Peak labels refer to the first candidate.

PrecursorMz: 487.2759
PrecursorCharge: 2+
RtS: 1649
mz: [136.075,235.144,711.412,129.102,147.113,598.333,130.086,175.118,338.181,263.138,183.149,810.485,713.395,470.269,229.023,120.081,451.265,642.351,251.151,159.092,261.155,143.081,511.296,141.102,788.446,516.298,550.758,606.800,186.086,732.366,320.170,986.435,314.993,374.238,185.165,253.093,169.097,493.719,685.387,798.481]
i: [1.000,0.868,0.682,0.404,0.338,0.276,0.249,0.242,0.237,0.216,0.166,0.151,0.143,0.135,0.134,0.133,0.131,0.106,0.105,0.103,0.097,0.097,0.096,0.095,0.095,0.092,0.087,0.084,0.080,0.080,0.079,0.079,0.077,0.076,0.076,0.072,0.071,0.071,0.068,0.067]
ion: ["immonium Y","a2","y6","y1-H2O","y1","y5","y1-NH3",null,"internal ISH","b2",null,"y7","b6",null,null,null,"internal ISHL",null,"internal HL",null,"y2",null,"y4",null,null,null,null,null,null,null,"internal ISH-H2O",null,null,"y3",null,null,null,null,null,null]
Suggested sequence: YVISHLNK
Posterior probability: 0.99
Mods: none
Molecular formula: C45H72N12O12
Calculated monoisotopic mass: 972.5393 Da
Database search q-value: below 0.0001
From protein: Rho GTPase-activating protein 35 (ARHGAP35, Q9NRY4)
Measured neutral mass: 972.537 Da
Residues whose order the peaks leave open: none

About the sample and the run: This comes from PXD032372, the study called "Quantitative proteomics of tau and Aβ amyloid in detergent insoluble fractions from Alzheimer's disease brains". The sample material stems from Homo sapiens. Sample conditions: material: frontal cortex; clinical group: Alzheimer's disease. Peptides were produced with trypsin as the protease. Precursors were fragmented using HCD; instrument: Orbitrap Eclipse.